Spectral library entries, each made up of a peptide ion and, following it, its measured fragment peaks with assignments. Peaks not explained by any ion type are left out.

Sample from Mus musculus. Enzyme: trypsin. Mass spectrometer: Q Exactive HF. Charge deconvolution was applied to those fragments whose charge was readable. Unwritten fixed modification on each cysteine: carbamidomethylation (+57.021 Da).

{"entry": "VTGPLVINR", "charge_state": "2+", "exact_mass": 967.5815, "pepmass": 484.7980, "mz": [768.48, 173.13, 501.32, 402.25, 711.45, 175.12, 201.12, 869.52, 614.40, 183.11, 268.16, 240.13], "intensity": [1.000, 0.573, 0.437, 0.369, 0.355, 0.301, 0.235, 0.224, 0.207, 0.145, 0.130, 0.079], "assignment": ["y7", "a2", "y4", "y3", "y6", "y1", "b2", "y8", "y5", "b2-H2O", "internal GPL", "b3-H2O"]}
P(correct): 99%